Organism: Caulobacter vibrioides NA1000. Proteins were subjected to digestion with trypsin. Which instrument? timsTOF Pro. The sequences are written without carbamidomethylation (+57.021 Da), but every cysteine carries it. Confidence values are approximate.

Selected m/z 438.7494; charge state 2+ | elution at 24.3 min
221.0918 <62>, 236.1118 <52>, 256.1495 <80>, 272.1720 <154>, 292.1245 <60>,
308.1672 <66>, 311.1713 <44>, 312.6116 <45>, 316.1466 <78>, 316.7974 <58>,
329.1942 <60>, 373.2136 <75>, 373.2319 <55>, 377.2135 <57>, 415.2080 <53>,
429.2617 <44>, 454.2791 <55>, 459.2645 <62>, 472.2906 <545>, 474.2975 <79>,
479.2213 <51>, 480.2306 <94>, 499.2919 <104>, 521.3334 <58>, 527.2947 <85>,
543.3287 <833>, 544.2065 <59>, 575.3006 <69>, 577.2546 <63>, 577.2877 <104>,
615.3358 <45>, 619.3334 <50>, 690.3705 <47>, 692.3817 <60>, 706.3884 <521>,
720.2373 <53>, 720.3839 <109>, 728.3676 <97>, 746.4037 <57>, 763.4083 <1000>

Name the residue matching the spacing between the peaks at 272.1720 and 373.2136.
The observed gap, 101.0416, agrees with the residue mass of threonine (T), 101.0477.

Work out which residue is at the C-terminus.
It is arginine (R).

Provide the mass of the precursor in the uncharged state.
A neutral mass of 875.484 Da follows from (m/z − 1.00728) × 2.

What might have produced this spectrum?
LGYAVTPR
Chance of being right: 99%

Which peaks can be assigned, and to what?
int(GY) (221.09), y2 (272.17), y3 (373.21), y4-H2O (454.28), y4 (472.29), y5 (543.33), y6 (706.39), y7 (763.41)

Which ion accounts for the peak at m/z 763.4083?
Ion y7 is the peak at m/z 763.4083: the last 7 residues (GYAVTPR), charge 1+.

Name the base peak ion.
Peak at m/z 763.4083, assigned y7: the last 7 residues (GYAVTPR), charge 1+.

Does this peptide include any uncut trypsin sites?
No missed sites.